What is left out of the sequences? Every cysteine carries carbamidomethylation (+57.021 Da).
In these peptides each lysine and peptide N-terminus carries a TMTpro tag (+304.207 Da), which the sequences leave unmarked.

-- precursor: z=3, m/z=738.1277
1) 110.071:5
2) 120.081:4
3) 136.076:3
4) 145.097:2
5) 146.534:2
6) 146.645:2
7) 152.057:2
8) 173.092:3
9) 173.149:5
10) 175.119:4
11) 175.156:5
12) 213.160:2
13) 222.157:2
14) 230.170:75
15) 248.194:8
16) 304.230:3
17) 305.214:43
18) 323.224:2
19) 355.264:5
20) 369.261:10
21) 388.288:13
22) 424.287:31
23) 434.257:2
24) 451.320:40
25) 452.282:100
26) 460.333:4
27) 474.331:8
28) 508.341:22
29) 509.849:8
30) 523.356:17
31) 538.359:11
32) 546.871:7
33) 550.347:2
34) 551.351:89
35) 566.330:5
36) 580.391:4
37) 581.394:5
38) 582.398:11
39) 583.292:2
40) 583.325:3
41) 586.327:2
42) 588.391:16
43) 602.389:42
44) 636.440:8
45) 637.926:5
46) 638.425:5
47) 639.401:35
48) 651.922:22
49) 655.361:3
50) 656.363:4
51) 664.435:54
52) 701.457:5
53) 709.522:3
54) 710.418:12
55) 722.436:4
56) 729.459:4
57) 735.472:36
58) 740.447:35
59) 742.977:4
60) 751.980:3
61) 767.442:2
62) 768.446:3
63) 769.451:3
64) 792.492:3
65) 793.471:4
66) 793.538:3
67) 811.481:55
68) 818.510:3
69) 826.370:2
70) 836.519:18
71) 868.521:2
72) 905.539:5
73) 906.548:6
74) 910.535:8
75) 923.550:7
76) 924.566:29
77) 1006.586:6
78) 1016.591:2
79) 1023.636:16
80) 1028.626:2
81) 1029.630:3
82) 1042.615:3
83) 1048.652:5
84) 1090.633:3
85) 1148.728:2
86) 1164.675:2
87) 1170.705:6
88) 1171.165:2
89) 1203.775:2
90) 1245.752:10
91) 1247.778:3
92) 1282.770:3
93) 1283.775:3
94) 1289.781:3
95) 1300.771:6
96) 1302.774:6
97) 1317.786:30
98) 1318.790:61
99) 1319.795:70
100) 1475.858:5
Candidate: KPIAGQVVTAMGK 99%
Formula: C81[13C]21H177N19[15N]6O25S
Theoretical neutral mass: 2211.3595 Da
Precursor error: +0.8 ppm
Intensity explained: 20%
Organism: Homo sapiens
Observed mass: 2211.361 Da
Residues whose order the peaks leave open: P2-I3, A10-M11
What each peak is: intact tag (305.214), b_1²⁺ (369.261), y_1 (451.320), b_3²⁺ (474.331), y_2 (508.341), b_4²⁺ (509.849), b_5²⁺ (538.359), internal PIAGQV (566.330), b_6²⁺ (602.389), b_7²⁺ (651.922), b_8²⁺ (701.457), a_1 (709.522), y_4 (710.418), b_9-H2O²⁺ (742.977), b_9²⁺ (751.980), y_6 (910.535), b_6 (1203.775), y_12 (1475.858)
Apparently also in the isolation window: FVIATSTK/2 at m/z 737.96, with b_2 (551.351), y_3 (639.401), b_3 (664.435), b_4 (735.472), y_4 (740.447), y_5 (811.481), b_5 (836.519), b_6 (923.550), y_6 (924.566), y_7 (1023.636)

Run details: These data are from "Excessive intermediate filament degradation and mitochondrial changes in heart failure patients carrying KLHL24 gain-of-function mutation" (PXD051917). Sample from Homo sapiens. Cleaved with trypsin. Spectra were acquired by HCD fragmentation; the instrument was Orbitrap Exploris 480.